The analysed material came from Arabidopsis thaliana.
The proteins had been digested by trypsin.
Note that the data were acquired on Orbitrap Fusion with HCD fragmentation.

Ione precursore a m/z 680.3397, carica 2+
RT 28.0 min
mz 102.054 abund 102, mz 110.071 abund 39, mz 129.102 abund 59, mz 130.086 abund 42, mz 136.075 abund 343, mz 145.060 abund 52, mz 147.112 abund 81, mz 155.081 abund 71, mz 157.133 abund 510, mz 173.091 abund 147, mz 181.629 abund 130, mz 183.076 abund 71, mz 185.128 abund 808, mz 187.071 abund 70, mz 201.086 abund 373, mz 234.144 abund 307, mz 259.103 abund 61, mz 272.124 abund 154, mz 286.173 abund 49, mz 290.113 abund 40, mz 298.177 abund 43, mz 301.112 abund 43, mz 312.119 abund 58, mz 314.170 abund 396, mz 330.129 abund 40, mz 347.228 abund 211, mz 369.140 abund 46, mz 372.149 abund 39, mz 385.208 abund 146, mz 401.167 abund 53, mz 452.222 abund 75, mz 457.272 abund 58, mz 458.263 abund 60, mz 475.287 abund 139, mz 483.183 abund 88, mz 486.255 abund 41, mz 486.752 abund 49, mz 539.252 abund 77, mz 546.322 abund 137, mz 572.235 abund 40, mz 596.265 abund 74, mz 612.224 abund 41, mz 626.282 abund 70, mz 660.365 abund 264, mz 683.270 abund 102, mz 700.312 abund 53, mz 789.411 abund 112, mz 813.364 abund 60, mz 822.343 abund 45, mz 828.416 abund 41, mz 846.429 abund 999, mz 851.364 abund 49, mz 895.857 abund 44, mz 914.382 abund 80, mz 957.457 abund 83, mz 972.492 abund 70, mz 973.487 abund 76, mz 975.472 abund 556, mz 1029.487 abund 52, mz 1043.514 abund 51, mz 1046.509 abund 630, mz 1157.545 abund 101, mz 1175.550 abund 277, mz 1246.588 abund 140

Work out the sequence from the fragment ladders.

Neutral mass 1358.665 Da (precursor m/z 680.3397, 2+).

y series, reading in from the C-terminus, initial value water plus a proton (19.018):
y1 147.112: +128.094 = K
y2 234.144: +87.032 = S
y3 347.228: +113.084 = L/I
y4 475.287: +128.059 = Q
y5 546.322: +71.035 = A
y6 660.365: +114.043 = N
y7 789.411: +129.046 = E
y8 846.429: +57.018 = G
y9 975.472: +129.043 = E
y10 1046.509: +71.037 = A
y11 1175.550: +129.041 = E
y12 1246.588: +71.038 = A
From the last y ion to the whole peptide (MH+): 113.08 = L/I

b ladder, read from the N-terminal end, beginning with a proton (1.007):
b2 185.128: +184.121 = a mass that would fit A + L/I
b3 314.170: +129.042 = E
b4 385.208: +71.038 = A
b(n) 700.312: +315.104 = a mass that would fit E + W

This spectrum was matched to LAEAEGENAQLSK, which has a computed mass of 1358.668 Da. Telling L from I takes more than these masses.

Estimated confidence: very strong, 99%
Annotated peaks: y1 147.112; y2 234.144; y3 347.228; y4 475.287; y5 546.322; y6 660.365; y7 789.411; y8 846.429; y9 975.472; y10 1046.509; y11 1175.550; y12 1246.588; b2 185.128; b3 314.170; b4 385.208; b7 700.312; y1-H2O 129.102; y1-NH3 130.086; y4-H2O 457.272; y4-NH3 458.263; y8-H2O 828.416; y9-H2O 957.457; y10-NH3 1029.487; y11-H2O 1157.545; a2 157.133; a3 286.173; int. AE-CO 173.091; int. AE-H2O 183.076; int. EG 187.071; int. AE 201.086; int. AEA 272.124; int. GEN 301.112; int. EAE-H2O 312.119; int. EAE 330.129; int. GENA 372.149; int. AEAE 401.167; Imm-E 102.054